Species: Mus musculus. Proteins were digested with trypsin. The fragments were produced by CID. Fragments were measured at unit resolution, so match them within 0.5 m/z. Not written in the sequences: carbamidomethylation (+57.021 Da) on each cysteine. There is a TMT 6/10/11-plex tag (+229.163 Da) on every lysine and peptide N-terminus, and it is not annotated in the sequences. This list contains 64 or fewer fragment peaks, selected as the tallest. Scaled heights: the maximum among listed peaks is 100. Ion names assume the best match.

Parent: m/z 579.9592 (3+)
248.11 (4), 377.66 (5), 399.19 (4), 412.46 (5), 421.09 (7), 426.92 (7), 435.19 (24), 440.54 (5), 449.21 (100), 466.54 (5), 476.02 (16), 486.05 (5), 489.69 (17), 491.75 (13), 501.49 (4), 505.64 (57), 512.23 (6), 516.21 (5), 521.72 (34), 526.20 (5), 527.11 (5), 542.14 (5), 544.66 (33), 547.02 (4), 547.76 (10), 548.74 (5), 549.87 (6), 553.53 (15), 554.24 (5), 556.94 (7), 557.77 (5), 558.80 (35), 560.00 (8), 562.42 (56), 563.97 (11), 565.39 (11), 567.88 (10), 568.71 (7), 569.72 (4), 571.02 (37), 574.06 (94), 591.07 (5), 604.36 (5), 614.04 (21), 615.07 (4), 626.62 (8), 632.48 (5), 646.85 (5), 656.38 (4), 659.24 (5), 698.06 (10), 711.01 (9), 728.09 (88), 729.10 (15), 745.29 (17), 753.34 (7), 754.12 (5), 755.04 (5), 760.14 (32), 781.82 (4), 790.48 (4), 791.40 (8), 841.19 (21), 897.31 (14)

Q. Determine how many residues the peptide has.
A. Peptide length = 13 residues.

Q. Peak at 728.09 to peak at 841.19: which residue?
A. The interval measures 113.10 and matches leucine or isoleucine (L/I), residue mass 113.08.

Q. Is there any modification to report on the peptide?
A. No, there is none to report.

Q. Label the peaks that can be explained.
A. [(486.05, "y4"), (556.94, "y5"), (728.09, "y7"), (841.19, "y8"), (421.09, "y8^2"), (489.69, "y9^2"), (760.14, "b4"), (897.31, "b5"), (449.21, "b5^2"), (505.64, "b6^2"), (562.42, "b7^2"), (591.07, "b8^2"), (626.62, "b9^2"), (521.72, "b12^3"), (711.01, "y7-NH3"), (553.53, "y10^2 or b7-H2O^2"), (614.04, "y6 or b3-H2O"), (574.06, "precursor-H2O^3"), (729.10, "y7 isotope")]

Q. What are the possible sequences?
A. EWSQHINGASHSR
Probability correct: 0.99

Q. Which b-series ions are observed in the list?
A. b4, b5, b6, b7, b8, b9 and b12.

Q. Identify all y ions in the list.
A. y4, y5, y7, y8 and y9.

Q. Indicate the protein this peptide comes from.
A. Matrin-3 (Matr3, Q8K310), residues 305 to 317.